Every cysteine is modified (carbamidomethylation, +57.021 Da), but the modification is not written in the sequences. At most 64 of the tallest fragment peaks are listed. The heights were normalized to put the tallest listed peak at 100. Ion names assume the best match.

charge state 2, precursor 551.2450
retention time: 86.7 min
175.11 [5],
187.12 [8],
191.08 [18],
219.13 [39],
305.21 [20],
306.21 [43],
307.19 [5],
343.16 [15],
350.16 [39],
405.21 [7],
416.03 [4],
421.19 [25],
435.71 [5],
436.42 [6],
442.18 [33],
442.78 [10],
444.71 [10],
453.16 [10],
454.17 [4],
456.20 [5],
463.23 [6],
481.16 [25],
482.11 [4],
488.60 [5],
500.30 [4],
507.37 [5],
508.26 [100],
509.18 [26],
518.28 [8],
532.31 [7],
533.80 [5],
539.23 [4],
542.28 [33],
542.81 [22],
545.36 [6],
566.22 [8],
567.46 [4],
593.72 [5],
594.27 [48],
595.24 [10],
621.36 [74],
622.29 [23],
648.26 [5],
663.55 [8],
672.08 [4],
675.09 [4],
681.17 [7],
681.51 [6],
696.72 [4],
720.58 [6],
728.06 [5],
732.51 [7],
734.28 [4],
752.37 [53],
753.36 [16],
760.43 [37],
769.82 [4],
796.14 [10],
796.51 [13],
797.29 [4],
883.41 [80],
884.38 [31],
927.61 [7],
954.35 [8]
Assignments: 175.11 is y1; 191.08 is a2; 219.13 is b2; 306.21 is y2; 350.16 is b3; 421.19 is y3; 442.18 is y7 2+; 463.23 is b4-H2O; 481.16 is b4; 482.11 is b4 iso1; 508.26 is y4; 509.18 is y4 iso1; 542.28 is prec-H2O 2+; 594.27 is b5; 595.24 is b5 iso1; 621.36 is y5; 622.29 is y5 iso1; 734.28 is y6-H2O; 752.37 is y6; 753.36 is y6 iso1; 883.41 is y7; 884.38 is y7 iso1; 954.35 is y8
Possible peptides:
#1 FAMMLSDMR (99%)
Molecular formula: C46H76N12O13S3
Theoretical neutral mass: 1100.4817 Da
Error: -5.7 ppm
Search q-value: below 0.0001
From protein: peptidylprolyl isomerase (AB1Y20_015325, A0AB34K159)
Residues: 384-392
Residues whose order the peaks leave open: none

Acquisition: The sample was obtained from Prymnesium parvum. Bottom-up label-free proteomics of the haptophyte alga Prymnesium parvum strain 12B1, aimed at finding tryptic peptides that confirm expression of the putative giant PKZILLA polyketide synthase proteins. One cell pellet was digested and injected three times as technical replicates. Conditions of this sample: strain: 12B1; material: lyophilized cell pellet; extract: tryptic peptides (urea/SDS lysate). The sample was digested using trypsin. The measurements used Orbitrap Fusion as the mass spectrometer and CID for fragmentation. The fragment scans are low resolution (about ±0.5 m/z).